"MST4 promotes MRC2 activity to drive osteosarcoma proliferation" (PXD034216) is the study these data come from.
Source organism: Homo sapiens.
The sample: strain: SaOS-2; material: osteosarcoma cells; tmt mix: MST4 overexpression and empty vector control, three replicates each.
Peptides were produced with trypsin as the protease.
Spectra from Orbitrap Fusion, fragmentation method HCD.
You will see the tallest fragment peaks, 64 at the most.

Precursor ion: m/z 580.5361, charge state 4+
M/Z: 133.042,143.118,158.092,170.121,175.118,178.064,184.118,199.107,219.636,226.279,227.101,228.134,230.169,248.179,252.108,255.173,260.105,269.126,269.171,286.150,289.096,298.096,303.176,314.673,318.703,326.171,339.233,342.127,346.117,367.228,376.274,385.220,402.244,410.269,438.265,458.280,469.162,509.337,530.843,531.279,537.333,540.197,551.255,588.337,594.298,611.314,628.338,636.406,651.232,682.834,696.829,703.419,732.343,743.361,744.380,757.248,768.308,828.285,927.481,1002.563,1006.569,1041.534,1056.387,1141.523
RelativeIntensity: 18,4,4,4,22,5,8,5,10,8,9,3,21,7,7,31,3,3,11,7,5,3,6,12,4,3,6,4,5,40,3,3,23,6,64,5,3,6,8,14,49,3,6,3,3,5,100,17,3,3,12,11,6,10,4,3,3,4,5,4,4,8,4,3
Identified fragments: 175.12 -> y1 | 303.18 -> y2 | 402.24 -> y3 | 628.34 -> y5 | 314.67 -> y5^2 | 743.36 -> y6 | 927.48 -> y8 | 1041.53 -> y9 | 367.23 -> b1 | 184.12 -> b1^2 | 438.27 -> b2 | 219.64 -> b2^2 | 537.33 -> b3 | 269.17 -> b3^2 | 636.41 -> b4 | 318.70 -> b4^2 | 696.83 -> b10^2 | 732.34 -> b11^2 | 158.09 -> y1-NH3 | 286.15 -> y2-NH3 | 385.22 -> y3-NH3 | 611.31 -> y5-NH3 | 339.23 -> a1 | 410.27 -> a2 | 509.34 -> a3 | 199.11 -> int PE-CO | 227.10 -> int PE | 228.13 -> int VQ | 252.11 -> int HN | 260.11 -> int VC(+57.02) | 289.10 -> int C(+57.02)Q | 298.10 -> int C(+57.02)H | 326.17 -> int IDP | 342.13 -> int DPE | 346.12 -> int C(+57.02)QG | 469.16 -> int GC(+57.02)HN | 133.04 -> immonium C(cam) | 230.17 -> whole tag
Rank 1: (+229.16)-HAVVC(+57.02)QGC(+57.02)HNAIDPEVQR, 0.99
Mods: a TMT 6/10/11-plex tag on the N-terminus, carbamidomethylation on C5 and carbamidomethylation on C8
Formula: C93[13C]4H156N31[15N]O30S2
Precursor mass error: -2.5 ppm
Bond coverage: 12 of 17
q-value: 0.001
Source protein: Testin (TES, Q9UGI8)
Protein's organism: Homo sapiens
Neutral mass: 2318.115 Da
Peptide ends: one end was not made by the enzyme
Stretches of unproven order: C5-H9, P14-E15